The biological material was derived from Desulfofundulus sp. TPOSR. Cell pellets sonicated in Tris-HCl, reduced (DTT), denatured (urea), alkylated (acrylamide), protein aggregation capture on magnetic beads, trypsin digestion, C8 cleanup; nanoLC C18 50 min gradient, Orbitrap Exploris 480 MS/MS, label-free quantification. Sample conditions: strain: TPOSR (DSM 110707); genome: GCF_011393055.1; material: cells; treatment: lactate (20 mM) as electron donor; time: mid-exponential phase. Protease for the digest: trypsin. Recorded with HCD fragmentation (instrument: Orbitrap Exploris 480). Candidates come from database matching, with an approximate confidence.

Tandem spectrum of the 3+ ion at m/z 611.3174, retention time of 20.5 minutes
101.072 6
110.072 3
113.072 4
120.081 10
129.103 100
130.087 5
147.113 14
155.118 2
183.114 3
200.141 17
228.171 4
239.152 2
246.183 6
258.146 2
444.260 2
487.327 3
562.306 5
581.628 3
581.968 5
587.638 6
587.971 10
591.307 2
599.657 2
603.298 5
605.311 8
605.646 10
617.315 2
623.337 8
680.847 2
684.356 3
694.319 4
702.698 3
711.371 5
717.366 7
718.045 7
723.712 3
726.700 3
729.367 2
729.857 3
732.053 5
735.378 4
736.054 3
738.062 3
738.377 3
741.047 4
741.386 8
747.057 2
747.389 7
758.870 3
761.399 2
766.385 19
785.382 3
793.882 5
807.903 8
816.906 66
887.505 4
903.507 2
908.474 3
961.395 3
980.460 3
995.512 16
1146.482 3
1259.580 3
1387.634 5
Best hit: AKTGNDSAWREELQVK
Confidence: 99%
Could also be: none close
PTMs: none; Molecular formula: C78H126N24O27; Monoisotopic mass: 1830.9224 Da; Precursor error: +4.3 ppm; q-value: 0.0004; Protein: ATP-binding protein (SAMN02745219_01082, A0A1M6E0A6); Location: 933-948; Precursor neutral mass: 1830.930 Da; Order taken from the database: G4-N5, S7-E12
Matched peaks: 129.103 is y1-H2O | 816.906 is y14^2 | 766.385 is y13^2 | 200.141 is b2 | 147.113 is y1 | 605.646 is prec-NH3^3 | 587.971 is y15^3 iso1 | 807.903 is y14-H2O^2 | 605.311 is prec-H2O^3 | 623.337 is y10^2 | 246.183 is y2 | 587.638 is y15^3 | 101.072 is imm Q | 130.087 is y1-NH3 | 793.882 is b14^2 | 228.171 is y2-H2O | 487.327 is y4 | 183.114 is b2-NH3 | 729.857 is b13^2 | 680.847 is y11^2